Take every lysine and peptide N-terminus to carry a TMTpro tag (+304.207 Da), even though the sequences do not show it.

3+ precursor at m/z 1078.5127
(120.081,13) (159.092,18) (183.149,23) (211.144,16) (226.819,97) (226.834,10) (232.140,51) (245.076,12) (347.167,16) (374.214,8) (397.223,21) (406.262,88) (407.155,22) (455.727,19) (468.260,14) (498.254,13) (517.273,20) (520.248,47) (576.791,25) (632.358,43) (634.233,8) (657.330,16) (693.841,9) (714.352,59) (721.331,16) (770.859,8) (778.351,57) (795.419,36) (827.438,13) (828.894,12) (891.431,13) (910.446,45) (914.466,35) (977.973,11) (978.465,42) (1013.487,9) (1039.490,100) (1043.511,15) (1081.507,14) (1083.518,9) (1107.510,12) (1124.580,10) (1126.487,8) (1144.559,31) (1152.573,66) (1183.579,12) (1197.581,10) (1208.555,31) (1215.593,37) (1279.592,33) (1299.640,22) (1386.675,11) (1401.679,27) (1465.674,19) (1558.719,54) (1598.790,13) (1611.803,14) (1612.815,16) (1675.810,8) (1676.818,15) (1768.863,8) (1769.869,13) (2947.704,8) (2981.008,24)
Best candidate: TPEYDELFSGDPIWATESIGGM[+15.9949]GLDGR, 0.99
Calculated mass: 3232.5195 Da
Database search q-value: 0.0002
Order not shown by the fragments: P2-E3, G10-D11, P12-I13, G21-M22, G23-L24, G26-R27
Matched peaks: {"232.140": "y2+", "347.167": "y3+", "517.273": "y5+", "721.331": "y7+", "778.351": "y8+", "891.431": "y9+", "978.465": "y10+", "1107.510": "y11+", "1208.555": "y12+", "1279.592": "y13+", "1465.674": "y14+", "1675.810": "y16+", "406.262": "b1+", "632.358": "b3+", "795.419": "b4+", "910.446": "b5+", "1039.490": "b6+", "1152.573": "b7+", "1299.640": "b8+", "1386.675": "b9+", "1558.719": "b11+", "1768.863": "b13+", "657.330": "y7-CH4SO+", "714.352": "y8-CH4SO+", "827.438": "y9-CH4SO+", "914.466": "y10-CH4SO+", "1043.511": "y11-CH4SO+", "1144.559": "y12-CH4SO+", "1215.593": "y13-CH4SO+", "1401.679": "y14-CH4SO+", "1611.803": "y16-CH4SO+", "1124.580": "a7+", "183.149": "int(PI-CO)", "211.144": "int(PI)", "245.076": "int(DE)", "397.223": "int(PIW)", "407.155": "int(FSGD)", "468.260": "int(PIWA)", "634.233": "int(PEYDE)", "120.081": "imm(F)", "159.092": "imm(W)", "1612.815": "y16-CH4SO+ M+1", "1676.818": "y16+ M+1", "1769.869": "b13+ M+1"}

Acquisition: Digestion of the proteins employed trypsin. The mass spectrometer was Orbitrap Fusion Lumos.